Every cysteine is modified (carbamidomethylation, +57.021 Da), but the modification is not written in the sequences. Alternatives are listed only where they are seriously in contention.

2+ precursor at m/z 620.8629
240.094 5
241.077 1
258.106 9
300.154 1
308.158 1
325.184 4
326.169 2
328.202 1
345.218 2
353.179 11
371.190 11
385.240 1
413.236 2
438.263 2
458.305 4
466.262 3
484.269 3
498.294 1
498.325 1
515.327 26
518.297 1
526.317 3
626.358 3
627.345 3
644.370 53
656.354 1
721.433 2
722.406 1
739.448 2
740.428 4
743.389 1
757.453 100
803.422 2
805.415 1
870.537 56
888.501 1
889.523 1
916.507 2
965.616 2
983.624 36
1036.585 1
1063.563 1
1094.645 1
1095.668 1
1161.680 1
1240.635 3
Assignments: 345.22 is y3 +LGR | 458.31 is y4 +L | 515.33 is y5 +G | 644.37 is y6 +E | 757.45 is y7 +L | 870.54 is y8 +I | 983.62 is y9 +L | 258.11 is b2 +EQ | 371.19 is b3 +L | 484.27 is b4 +I | 328.20 is y3-NH3 | 498.29 is y5-NH3 | 626.36 is y6-H2O | 627.35 is y6-NH3 | 739.45 is y7-H2O | 740.43 is y7-NH3 | 965.62 is y9-H2O | 1094.65 is y10-NH3 | 240.09 is b2-H2O | 241.08 is b2-NH3 | 353.18 is b3-H2O | 466.26 is b4-H2O | 300.15 is internal LEG | 413.24 is internal ILEG
Suggested sequence: EQLILEGLLGR
Certainty: confident, 99%
Alternatives: -
Mods: none
Share of listed intensity explained: 90%
Cleavages seen: 7 of 10
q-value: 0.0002
Taxon: Mus musculus
Precursor neutral mass: 1239.711 Da
Order taken from the database: E1-Q2, L9-R11

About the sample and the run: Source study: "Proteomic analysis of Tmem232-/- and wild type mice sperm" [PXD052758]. Sampled organism(s): Mus musculus. Sample details: material: sperm from caudal epididymis; time: 8 weeks old; multiplexed genotypes: Tmem232 knockout and wild type. Digestion was done with trypsin. For these measurements the instrument was timsTOF Pro. Charge deconvolution was applied to those fragments whose charge was readable.